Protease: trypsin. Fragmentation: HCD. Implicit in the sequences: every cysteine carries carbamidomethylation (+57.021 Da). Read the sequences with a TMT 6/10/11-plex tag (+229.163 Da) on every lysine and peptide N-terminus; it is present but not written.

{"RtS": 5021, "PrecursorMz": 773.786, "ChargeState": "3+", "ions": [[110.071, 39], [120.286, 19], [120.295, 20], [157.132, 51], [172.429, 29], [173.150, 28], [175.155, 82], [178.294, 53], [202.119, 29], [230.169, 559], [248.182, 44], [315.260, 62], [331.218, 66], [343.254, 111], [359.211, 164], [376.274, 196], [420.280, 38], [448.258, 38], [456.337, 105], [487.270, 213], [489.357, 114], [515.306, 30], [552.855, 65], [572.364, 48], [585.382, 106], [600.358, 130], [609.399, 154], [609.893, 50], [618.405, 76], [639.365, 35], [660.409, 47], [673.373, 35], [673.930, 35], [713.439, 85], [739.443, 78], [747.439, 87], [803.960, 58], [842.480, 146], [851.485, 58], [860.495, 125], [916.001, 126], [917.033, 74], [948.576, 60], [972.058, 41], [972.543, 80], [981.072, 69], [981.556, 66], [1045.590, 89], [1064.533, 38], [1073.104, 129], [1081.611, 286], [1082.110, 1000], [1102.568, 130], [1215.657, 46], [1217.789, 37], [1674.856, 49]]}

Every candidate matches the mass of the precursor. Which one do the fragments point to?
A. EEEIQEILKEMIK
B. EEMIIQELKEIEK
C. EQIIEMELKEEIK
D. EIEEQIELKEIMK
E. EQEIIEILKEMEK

The peptide is EQIIEMELKEEIK (C). Matches (b and y ions) = 6 for A, 13 for B, 23 for C, 4 for D and 8 for E.

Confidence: 99%
Ions assigned: tag ion at 230.169, b2 at 487.270, y1 at 376.274, b1 at 359.211, y6^2 at 609.399, b5 at 842.480, b7 at 1102.568, b3 at 600.358, b11^2 at 916.001, y10^2 at 860.495, y2 at 489.357, y4 at 747.439, b4 at 713.439, b12^2 at 972.543, y8^2 at 739.443, y3 at 618.405, y11^2 at 917.033, y12^2 at 981.072, a1 at 331.218, y5^2 at 552.855, y9^2 at 803.960, b10^2 at 851.485, a3 at 572.364, b8 at 1215.657, y12-H2O^2 at 972.058, y6 at 1217.789, y7^2 at 673.930